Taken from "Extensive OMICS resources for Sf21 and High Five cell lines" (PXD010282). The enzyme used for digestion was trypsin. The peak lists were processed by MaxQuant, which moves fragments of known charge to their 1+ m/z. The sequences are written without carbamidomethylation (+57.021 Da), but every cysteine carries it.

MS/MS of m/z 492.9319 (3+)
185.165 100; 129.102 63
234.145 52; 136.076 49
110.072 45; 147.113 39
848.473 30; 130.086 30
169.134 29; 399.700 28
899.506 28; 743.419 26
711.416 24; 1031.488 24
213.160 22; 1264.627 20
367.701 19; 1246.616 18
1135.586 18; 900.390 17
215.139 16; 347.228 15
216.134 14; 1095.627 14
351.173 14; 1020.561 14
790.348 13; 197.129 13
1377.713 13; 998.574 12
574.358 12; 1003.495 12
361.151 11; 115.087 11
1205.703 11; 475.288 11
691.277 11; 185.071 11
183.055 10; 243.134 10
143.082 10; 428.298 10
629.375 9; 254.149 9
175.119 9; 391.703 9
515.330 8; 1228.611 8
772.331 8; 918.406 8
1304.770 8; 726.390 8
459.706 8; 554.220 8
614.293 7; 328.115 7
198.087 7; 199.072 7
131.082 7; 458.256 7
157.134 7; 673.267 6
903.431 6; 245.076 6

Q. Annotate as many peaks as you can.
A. y1 (147.113); y2 (234.145); y3 (347.228); y4 (475.288); y5 (574.358); y6 (711.416); y7 (848.473); y9 (1020.561); y10 (1135.586); y11 (1264.627); y12 (1377.713); b2 (213.160); b8 (903.431); y1-H2O (129.102); y1-NH3 (130.086); y2-H2O (216.134); y4-NH3 (458.256); y11-H2O (1246.616); a2 (185.165); int(LE-CO) (215.139); int(LE) (243.134); int(ED) (245.076); immonium H (110.072)

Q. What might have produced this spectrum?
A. VLEDTAHHVQISK, probability 0.99

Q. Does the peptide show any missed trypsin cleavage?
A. None were missed.

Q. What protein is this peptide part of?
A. SFRICE_010656 (SFRICE_010656, A0A2H1V878, Spodoptera frugiperda), residues 62 to 74; it is shared, with other genes numbering 1.

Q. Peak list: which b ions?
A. b2 and b8.